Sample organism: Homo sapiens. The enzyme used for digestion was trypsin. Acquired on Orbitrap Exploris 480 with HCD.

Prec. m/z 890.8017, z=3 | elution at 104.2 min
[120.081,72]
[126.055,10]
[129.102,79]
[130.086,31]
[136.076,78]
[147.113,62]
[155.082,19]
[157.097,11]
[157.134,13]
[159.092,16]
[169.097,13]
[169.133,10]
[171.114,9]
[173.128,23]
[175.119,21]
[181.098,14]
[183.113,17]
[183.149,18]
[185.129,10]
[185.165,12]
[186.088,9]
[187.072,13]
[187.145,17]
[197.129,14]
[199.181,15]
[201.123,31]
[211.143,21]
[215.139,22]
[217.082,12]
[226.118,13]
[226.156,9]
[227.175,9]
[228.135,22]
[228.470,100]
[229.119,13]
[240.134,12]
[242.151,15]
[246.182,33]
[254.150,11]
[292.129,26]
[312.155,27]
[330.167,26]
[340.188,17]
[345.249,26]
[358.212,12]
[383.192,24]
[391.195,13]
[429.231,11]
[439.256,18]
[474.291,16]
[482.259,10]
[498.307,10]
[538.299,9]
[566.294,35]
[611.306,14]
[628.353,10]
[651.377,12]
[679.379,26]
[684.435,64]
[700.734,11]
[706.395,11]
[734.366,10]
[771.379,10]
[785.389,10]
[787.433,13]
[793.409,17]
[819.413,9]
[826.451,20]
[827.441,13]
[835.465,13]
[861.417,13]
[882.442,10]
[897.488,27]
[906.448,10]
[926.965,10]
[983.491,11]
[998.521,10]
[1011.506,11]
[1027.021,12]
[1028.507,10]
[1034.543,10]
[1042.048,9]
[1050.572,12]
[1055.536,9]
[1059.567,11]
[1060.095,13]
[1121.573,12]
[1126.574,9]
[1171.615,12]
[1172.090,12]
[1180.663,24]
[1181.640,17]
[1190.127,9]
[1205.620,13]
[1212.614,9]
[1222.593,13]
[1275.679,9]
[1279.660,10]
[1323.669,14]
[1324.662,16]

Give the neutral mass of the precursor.
2669.383 Da, where the mass equals 3 times (m/z − 1.00728).

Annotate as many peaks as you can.
120.081: imm. F, 129.102: y1-H2O, 130.086: y1-NH3, 147.113: y1, 173.128: y3++, 186.088: internal AGG, 217.082: b2, 228.135: internal VGA, 242.151: internal GAI, 246.182: y2, 312.155: b3-H2O, 330.167: b3, 340.188: b6++, 345.249: y3, 429.231: b4, 439.256: internal PLEV, 474.291: y4, 538.299: a5, 566.294: b5, 679.379: b6, 684.435: y6, 734.366: b16-H2O++, 787.433: y7, 826.451: b7, 897.488: b8, 1011.506: b10, 1121.573: y23++

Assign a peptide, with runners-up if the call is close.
{"DTLVHLFAGGCGGTVGAILTCPLEVVK": "almost certain, 99%"}

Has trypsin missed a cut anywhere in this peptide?
Zero.

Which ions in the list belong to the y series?
y1, y2, y3, y4, y6, y7 and y23.

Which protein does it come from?
Solute carrier family 25 member 36 (SLC25A36, Q96CQ1), residues 5 to 31.

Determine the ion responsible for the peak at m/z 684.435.
Peak at m/z 684.435, assigned y6: the last 6 residues (PLEVVK), charge 1+.